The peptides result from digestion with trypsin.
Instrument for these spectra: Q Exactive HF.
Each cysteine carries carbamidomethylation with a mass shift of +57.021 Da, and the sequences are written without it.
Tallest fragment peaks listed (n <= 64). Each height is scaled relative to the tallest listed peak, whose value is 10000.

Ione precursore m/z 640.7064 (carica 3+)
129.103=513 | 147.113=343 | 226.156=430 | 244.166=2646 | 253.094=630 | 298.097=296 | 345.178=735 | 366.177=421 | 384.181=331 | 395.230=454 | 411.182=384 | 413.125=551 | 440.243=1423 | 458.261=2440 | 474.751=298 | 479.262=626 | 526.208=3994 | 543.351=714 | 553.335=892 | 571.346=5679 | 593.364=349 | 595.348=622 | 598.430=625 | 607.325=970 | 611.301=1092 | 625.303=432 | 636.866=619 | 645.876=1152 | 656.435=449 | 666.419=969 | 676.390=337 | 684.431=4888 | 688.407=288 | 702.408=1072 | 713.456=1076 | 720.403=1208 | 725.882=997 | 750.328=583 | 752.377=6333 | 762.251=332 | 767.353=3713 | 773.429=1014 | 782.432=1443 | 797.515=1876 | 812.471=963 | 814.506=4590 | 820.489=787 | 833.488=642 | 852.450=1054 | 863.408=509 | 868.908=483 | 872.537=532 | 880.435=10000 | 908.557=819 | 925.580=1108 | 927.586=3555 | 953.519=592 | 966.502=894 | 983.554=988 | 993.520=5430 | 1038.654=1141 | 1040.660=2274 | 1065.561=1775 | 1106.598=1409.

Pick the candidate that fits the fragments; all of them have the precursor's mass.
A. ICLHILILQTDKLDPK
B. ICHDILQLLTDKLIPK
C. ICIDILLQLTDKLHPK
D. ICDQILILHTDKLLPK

ICHDILQLLTDKLIPK (B).

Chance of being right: 99%
Annotation:
ion	m/z
y1-H2O	129.103
y1	147.113
y2-H2O	226.156
y2	244.166
internal-HD	253.094
internal-CH	298.097
internal-TDK	345.178
internal-HDI	366.177
b3	411.182
internal-CHD	413.125
internal-LTDK	458.261
internal-HDIL	479.262
b4	526.208
y5	598.430
y6	713.456
b6	752.377
b13-H2O++	773.429
b13++	782.432
y7	814.506
b7-NH3	863.408
b7	880.435
y8	927.586
b8	993.520
b9	1106.598